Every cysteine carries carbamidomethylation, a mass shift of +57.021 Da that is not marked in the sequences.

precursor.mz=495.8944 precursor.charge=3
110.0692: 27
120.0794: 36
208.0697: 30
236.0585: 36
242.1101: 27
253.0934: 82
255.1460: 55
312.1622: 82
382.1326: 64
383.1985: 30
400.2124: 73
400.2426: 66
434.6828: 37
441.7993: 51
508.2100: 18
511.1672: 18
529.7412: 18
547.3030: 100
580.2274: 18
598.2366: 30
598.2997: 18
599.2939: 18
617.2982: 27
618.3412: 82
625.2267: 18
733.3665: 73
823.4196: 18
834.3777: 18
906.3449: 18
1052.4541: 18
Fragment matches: 547.3030 = y5, 618.3412 = y6, 733.3665 = y7, 617.2982 = y11^2+, 253.0934 = b2, 382.1326 = b3, 625.2267 = b5, 434.6828 = b7^2+, 255.1460 = y2-NH3, 312.1622 = y3-NH3, 383.1985 = y4-NH3, 110.0692 = Imm-H, 120.0794 = Imm-F
Putative peptide: DHEENKDAFAGPR
ID confidence: 0.99
Modified residues: none | Precursor mass error: -2.0 ppm | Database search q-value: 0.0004 | Stretches of unproven order: D1-H2, E4-N5, F9-R13

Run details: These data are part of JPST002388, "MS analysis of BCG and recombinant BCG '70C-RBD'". The study checks expression of a recombinant fusion protein (MPB70 C-terminal region with the SARS-CoV-2 spike receptor-binding domain) in Mycobacterium bovis BCG. Culture filtrate and cell lysate of parental BCG and recombinant BCG 70C-RBD were separated by SDS-PAGE, and bands near 40 and 60 kDa were analysed by LC-MS/MS. Experimental condition: organism: Mycobacterium bovis BCG; medium: Sauton medium; extract: SDS-PAGE gel band, in-gel trypsin digest. Proteolysis was carried out with trypsin. Data were collected on TripleTOF 5600.